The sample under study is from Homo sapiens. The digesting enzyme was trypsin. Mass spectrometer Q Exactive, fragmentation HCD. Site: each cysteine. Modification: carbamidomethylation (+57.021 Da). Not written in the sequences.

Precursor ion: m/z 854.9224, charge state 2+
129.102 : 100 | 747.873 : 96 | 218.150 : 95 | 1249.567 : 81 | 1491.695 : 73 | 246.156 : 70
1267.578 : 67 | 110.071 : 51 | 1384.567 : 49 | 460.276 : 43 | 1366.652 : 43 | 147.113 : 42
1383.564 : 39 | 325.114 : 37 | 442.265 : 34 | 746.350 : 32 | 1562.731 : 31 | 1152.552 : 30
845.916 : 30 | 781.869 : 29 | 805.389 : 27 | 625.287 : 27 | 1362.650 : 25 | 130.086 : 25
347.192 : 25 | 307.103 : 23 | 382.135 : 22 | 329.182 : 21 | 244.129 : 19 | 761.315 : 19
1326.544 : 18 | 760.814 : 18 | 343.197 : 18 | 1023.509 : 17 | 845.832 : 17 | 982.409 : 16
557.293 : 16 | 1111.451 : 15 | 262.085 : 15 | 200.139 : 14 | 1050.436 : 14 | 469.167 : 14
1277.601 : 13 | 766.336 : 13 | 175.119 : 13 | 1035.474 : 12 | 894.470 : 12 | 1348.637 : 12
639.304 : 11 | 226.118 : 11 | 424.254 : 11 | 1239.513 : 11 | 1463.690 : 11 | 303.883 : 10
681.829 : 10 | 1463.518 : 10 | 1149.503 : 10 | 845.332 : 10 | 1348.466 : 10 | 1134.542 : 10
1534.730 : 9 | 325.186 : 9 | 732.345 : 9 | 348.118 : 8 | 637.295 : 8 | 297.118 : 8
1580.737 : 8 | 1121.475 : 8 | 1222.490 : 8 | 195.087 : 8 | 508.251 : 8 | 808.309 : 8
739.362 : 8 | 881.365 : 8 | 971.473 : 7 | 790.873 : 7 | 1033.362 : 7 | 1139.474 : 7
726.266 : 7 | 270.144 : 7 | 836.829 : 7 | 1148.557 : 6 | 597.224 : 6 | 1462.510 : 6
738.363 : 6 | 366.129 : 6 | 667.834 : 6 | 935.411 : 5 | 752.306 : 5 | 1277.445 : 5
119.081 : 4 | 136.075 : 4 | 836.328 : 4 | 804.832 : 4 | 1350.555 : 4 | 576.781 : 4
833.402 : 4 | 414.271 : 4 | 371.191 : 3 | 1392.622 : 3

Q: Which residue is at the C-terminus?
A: K = lysine.

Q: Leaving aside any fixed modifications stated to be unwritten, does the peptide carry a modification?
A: Modifications to report: none.

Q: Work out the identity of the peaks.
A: 147.113 is y1, 218.150 is y2, 347.192 is y3, 460.276 is y4, 738.363 is y6, 894.470 is y7, 1023.509 is y8, 1152.552 is y9, 576.781 is y9++, 1267.578 is y10, 1366.652 is y11, 747.873 is y12++, 805.389 is y13++, 343.197 is b3, 442.265 is b4, 557.293 is b5, 971.473 is b8, 1134.542 is b9, 1249.567 is b10, 625.287 is b10++, 1362.650 is b11, 681.829 is b11++, 1491.695 is b12, 746.350 is b12++, 1562.731 is b13, 781.869 is b13++, 129.102 is y1-H2O, 130.086 is y1-NH3, 200.139 is y2-H2O, 329.182 is y3-H2O, 1348.637 is y11-H2O, 739.362 is y12-NH3++, 325.186 is b3-H2O, 424.254 is b4-H2O, 414.271 is a4, 1463.690 is a12, 1534.730 is a13, 845.916 is precursor-H2O++, 244.129 is internal DK, 136.075 is immonium Y

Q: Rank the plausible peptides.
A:
1. VDKVDEERYDIEAK [99%]

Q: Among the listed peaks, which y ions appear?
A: y1, y2, y3, y4, y6, y7, y8, y9, y10, y11, y12 and y13.

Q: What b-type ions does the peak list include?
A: b3, b4, b5, b8, b9, b10, b11, b12 and b13.

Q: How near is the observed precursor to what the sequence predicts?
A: -0.8 ppm, based on a calculated m/z of 854.9230.

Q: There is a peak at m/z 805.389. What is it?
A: Assignment for m/z 805.389: y13++, i.e. the last 13 residues (DKVDEERYDIEAK), charge 2+.